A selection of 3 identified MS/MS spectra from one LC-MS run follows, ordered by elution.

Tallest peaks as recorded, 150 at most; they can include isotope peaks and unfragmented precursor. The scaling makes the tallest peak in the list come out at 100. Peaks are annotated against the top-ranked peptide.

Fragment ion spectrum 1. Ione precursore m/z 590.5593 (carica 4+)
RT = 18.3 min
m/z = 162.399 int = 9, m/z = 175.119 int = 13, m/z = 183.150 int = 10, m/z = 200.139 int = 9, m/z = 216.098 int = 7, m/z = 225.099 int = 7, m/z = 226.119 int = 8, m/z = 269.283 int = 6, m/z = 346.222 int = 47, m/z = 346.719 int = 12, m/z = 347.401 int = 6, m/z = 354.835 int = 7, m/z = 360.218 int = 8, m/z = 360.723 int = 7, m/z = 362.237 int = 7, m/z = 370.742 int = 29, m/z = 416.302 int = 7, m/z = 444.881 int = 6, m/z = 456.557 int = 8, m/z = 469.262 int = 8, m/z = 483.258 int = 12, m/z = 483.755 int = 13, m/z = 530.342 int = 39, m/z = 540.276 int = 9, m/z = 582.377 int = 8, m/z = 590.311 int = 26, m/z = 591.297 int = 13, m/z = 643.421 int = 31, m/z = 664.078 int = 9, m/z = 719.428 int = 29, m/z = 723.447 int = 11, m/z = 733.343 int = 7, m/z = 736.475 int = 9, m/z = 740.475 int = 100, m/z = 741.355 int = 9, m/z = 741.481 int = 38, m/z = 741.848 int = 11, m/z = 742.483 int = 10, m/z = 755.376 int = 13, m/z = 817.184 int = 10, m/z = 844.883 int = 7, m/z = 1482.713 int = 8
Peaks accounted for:
175.119: y1+
416.302: y3+
530.342: y4+
643.421: y5+
740.475: y6+
370.742: y6++
582.377: b5+
719.428: b6+
360.218: b6++
483.258: b8++
540.276: b9++
741.355: b13++
200.139: y3-NH3++
723.447: y6-NH3+
590.311: precursor++++
216.098: internal NT
360.723: b6++ isotope
483.755: b8++ isotope
741.481: y6+ isotope
742.483: y6+ 2nd isotope
Best match: ALLRQHMDNTGEDHPLNKLR with an M+1 precursor
Confidence: very strong
Competing matches: none close
Cleavages seen: 10 of 19
Taxon: Salmo salar
Order taken from the database: A1-Q5, M7-D8, T10-D13, K18-L19

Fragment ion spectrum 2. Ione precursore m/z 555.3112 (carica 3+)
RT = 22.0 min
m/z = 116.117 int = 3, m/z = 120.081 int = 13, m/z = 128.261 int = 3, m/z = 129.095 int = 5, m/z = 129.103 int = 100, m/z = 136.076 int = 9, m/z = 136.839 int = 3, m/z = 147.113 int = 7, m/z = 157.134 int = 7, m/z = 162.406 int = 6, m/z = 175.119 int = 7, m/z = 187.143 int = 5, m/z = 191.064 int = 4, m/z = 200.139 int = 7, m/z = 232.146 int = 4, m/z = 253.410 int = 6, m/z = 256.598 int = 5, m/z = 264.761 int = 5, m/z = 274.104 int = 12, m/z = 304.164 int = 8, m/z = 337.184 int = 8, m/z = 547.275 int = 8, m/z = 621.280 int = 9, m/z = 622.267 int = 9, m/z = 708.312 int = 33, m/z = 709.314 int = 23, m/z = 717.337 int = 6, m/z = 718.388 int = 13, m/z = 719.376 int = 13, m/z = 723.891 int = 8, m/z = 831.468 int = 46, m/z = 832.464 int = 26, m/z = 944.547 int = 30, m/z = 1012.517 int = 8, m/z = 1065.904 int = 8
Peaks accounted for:
147.113: y1+
718.388: y6+
831.468: y7+
944.547: y8+
200.139: b2+
719.376: b7+
129.103: y1-H2O+
723.891: y13-NH3++
274.104: internal TGD
120.081: imm. F
832.464: y7+ isotope
Best match: AKFTGDVILTARNEK with an M+1 precursor
Confidence: strong
Competing matches: none close
Cleavages seen: 5 of 14
Taxon: Salmo salar
Order taken from the database: A1-K2, F3-V7, T10-E14

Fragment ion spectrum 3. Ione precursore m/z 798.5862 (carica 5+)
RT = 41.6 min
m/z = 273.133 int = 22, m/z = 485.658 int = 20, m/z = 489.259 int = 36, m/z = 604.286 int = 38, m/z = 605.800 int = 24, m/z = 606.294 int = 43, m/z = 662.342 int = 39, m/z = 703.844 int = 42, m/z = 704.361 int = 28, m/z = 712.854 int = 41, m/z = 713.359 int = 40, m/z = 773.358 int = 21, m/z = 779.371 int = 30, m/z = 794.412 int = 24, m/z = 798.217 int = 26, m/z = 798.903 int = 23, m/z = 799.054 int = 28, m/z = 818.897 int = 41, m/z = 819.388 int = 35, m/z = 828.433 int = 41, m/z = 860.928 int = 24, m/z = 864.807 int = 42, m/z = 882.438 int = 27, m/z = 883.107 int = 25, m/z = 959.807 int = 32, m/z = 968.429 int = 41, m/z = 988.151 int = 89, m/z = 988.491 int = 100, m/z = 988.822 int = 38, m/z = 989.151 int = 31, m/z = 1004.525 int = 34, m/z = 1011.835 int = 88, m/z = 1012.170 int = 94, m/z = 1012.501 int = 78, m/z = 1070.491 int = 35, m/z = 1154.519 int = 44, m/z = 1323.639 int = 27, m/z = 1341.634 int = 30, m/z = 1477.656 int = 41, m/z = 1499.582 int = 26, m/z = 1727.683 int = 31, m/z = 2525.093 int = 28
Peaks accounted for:
489.259: y4+
604.286: y5+
968.429: y8+
1154.519: y10+
1477.656: y12+
605.800: b9++
1323.639: b10+
662.342: b10++
712.854: b11++
818.897: b13++
883.107: b22+++
819.388: b6-NH3+
703.844: b11-H2O++
704.361: b11-NH3++
860.928: b14-NH3++
273.133: a2+
713.359: b11++ isotope
Best match: HYHRLELC[Carbamidomethyl]TLTPDTLTTDDVKHWSVSNYDGAWR with an M+2 precursor
Confidence: strong
Competing matches: none close
Cleavages seen: 10 of 32
Taxon: Salmo salar
Order taken from the database: H1-T9, P12-D13, T14-K21, S24-V25, S26-Y28, G30-R33

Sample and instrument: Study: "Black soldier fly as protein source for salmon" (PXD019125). The biological material was derived from Salmo salar. The sample: material: skin mucus; time: 7 weeks of feeding. Proteins were digested with trypsin. Tandem mass spectra were obtained on Q Exactive by means of HCD fragmentation.